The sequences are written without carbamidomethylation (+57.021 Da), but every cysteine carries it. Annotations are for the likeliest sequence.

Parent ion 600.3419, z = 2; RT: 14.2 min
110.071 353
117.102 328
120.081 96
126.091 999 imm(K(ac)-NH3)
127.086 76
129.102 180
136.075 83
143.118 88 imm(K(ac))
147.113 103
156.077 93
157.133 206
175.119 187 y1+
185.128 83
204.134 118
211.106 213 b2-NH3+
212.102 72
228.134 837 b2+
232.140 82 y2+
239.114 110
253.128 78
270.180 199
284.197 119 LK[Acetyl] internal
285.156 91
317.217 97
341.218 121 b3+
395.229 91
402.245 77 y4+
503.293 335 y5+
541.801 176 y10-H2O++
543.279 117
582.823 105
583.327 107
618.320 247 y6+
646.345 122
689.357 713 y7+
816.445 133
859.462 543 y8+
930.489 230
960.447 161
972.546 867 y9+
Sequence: VQLK[Acetyl]ADTGLGR - 0.99
Monoisotopic mass: 1198.6670 Da
Precursor error: +1.9 ppm
Bond coverage: 8 of 10
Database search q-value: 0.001
Protein's organism: Streptomyces coelicolor
Measured neutral mass: 1198.669 Da
Order taken from the database: V1-Q2, G8-L9

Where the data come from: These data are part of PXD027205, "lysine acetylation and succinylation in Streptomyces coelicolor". The sample was prepared from Streptomyces coelicolor. The sample: strain: M145; material: mycelium cells; medium: TSB with 50 mM glucose; time: log phase, 2 days. Proteins were cut into peptides with trypsin. The instrument was Q Exactive HF-X, and the fragmentation method was HCD.